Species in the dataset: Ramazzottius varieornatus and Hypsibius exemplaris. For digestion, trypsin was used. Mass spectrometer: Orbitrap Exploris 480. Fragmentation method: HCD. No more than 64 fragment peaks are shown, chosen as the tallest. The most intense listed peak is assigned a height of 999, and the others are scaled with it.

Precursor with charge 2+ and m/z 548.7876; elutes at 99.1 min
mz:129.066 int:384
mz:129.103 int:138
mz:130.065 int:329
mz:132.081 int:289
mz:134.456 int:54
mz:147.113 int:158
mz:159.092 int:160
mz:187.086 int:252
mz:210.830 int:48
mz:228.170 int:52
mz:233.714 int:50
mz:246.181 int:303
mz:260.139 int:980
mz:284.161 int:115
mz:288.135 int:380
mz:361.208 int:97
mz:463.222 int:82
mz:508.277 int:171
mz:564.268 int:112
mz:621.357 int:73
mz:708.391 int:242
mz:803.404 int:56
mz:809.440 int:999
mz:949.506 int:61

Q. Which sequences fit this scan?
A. TWTSIFDVK (99%)

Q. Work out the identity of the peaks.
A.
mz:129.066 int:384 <?>
mz:129.103 int:138 <y1-H2O>
mz:130.065 int:329 <?>
mz:132.081 int:289 <?>
mz:134.456 int:54 <?>
mz:147.113 int:158 <y1>
mz:159.092 int:160 <imm(W)>
mz:187.086 int:252 <?>
mz:210.830 int:48 <?>
mz:228.170 int:52 <y2-H2O>
mz:233.714 int:50 <?>
mz:246.181 int:303 <y2>
mz:260.139 int:980 <a2>
mz:284.161 int:115 <?>
mz:288.135 int:380 <b2>
mz:361.208 int:97 <y3>
mz:463.222 int:82 <internal SIFD>
mz:508.277 int:171 <y4>
mz:564.268 int:112 <?>
mz:621.357 int:73 <y5>
mz:708.391 int:242 <y6>
mz:803.404 int:56 <?>
mz:809.440 int:999 <y7>
mz:949.506 int:61 <?>